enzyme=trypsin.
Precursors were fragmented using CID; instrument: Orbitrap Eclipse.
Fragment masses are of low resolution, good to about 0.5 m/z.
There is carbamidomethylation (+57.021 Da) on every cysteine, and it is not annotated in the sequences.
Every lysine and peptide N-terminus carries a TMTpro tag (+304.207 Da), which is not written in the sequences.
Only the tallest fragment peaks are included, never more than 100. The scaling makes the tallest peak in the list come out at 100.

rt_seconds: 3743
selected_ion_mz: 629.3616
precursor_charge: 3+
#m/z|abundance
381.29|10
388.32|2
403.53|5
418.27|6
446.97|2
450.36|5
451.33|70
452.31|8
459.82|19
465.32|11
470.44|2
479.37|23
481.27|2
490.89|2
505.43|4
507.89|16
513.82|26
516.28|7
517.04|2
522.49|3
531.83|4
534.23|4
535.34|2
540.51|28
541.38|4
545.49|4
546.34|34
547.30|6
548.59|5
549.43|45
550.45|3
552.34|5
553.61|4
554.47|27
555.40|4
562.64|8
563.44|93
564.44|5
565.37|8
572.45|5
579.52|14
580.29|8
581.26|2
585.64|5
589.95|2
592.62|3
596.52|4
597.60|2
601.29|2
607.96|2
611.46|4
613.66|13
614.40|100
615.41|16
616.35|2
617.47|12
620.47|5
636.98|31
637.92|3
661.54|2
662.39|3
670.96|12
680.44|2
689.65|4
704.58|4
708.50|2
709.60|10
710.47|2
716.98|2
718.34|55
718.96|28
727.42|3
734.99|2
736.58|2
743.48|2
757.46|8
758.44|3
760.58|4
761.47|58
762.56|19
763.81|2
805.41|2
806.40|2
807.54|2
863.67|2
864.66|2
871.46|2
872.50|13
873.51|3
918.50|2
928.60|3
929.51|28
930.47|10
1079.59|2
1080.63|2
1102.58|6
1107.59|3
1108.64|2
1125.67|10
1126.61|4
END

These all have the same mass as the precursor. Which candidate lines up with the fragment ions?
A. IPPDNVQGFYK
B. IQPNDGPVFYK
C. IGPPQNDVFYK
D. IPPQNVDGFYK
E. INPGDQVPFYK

B, namely IQPNDGPVFYK. b and y ions matched: 10 for A, 15 for B, 9 for C, 9 for D and 10 for E.

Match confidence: secure
Identified fragments: 614.40 (y(2)+), 563.44 (b(8)++), 451.33 (y(1)+), 761.47 (y(3)+), 718.34 (b(10)++), 546.34 (b(2)+), 636.98 (b(9)++), 929.51 (b(6)+), 554.47 (b(8)-H2O++), 513.82 (b(7)++), 479.37 (y(5)++), 762.56 (y(3)+ isotope), 507.89 (y(6)++), 872.50 (b(5)+), 670.96 (y(9)++), 465.32 (b(6)++), 930.47 (b(6)+ isotope), 709.60 (b(10)-H2O++), 1125.67 (b(8)+), 381.29 (y(3)++), 452.31 (y(1)+ isotope), 565.37 (y(7)++), 757.46 (b(4)+), 547.30 (b(2)+ isotope), 418.27 (b(1)+), 1126.61 (b(8)+ isotope), 873.51 (b(5)+ isotope), 1107.59 (b(8)-H2O+), 758.44 (b(4)+ isotope), 734.99 (y(10)++), 743.48 (y(3)-H2O+)